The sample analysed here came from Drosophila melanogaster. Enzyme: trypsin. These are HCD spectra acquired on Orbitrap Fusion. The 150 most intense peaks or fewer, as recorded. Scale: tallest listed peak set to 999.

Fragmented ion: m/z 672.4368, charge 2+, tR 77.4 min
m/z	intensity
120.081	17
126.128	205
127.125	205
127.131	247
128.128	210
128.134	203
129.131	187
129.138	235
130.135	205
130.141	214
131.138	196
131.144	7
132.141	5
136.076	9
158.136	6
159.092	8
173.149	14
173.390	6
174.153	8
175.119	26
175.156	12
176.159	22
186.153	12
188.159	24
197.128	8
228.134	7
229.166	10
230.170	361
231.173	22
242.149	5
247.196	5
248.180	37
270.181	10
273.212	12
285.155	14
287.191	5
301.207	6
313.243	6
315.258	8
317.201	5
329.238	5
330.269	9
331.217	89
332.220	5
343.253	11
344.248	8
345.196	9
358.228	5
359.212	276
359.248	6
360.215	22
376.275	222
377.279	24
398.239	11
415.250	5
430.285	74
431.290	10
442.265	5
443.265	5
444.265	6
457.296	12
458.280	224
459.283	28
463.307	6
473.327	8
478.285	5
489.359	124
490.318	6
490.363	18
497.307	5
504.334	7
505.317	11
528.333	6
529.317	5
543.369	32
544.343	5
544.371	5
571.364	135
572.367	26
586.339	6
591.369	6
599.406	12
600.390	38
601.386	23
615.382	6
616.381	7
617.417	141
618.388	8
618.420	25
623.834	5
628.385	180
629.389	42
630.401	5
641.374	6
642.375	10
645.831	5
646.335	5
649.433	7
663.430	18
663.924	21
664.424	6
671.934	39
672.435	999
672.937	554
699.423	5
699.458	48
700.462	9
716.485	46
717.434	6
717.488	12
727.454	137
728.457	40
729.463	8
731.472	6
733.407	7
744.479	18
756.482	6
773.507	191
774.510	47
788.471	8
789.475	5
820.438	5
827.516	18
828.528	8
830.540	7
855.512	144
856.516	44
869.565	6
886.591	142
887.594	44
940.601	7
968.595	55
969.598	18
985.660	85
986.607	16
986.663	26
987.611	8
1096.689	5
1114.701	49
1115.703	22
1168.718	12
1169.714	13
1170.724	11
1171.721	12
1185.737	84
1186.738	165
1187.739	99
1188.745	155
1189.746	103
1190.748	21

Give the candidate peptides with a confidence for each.
(tmt)-EVLGVQLK(tmt)
Reliability: near certain, 99%

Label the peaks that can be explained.
y(1) 376.275, y(2) 489.359, y(3) 617.417, y(4) 716.485, y(5) 773.507, y(6) 886.591, y(7) 985.660, b(1) 359.212, b(2) 458.280, b(3) 571.364, b(4) 628.385, b(5) 727.454, b(6) 855.512, b(7) 968.595, y(1)-17 359.248, y(3)-18 599.406, y(3)-17 600.390, y(4)-17 699.458, y(5)-17 756.482, y(6)-17 869.565, a(1) 331.217, a(2) 430.285, a(3) 543.369, a(6) 827.516, a(7) 940.601, precursor-18^2 663.430, precursor-17^2 663.924, precursor^2 672.435, internal VQ 228.134, internal QL 242.149, internal VLG 270.181, internal GVQ 285.155, internal LGVQ 398.239, cleaved tag 230.170, tag reporter 126.128, tag reporter 127.125, tag reporter 127.131, tag reporter 128.128, tag reporter 128.134, tag reporter 129.131, tag reporter 129.138, tag reporter 130.135, tag reporter 130.141, tag reporter 131.138, tag reporter 131.144, tag reporter M+1 132.141, cleaved tag M+1 231.173, a(1) M+1 332.220, b(1) M+1 360.215, y(1) M+1 377.279, a(2) M+1 431.290, b(2) M+1 459.283, y(2) M+1 490.363, a(3) M+1 544.371, b(3) M+1 572.367, y(3) M+1 618.420, b(4) M+1 629.389, precursor-17^2 M+1 664.424, precursor^2 M+1 672.937, y(4)-17 M+1 700.462, y(4) M+1 717.488, b(5) M+1 728.457, b(5) M+2 729.463, y(5) M+1 774.510, b(6) M+1 856.516, y(6) M+1 887.594, b(7) M+1 969.598, y(7) M+1 986.663

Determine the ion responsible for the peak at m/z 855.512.
m/z 855.512 is identified as b(6), representing the first 6 residues (EVLGVQ), charge 1+.

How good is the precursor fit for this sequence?
Error 0.0 ppm vs. calculated m/z 672.4368.

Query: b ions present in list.
b1, b2, b3, b4, b5, b6 and b7.

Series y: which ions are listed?
y1, y2, y3, y4, y5, y6 and y7.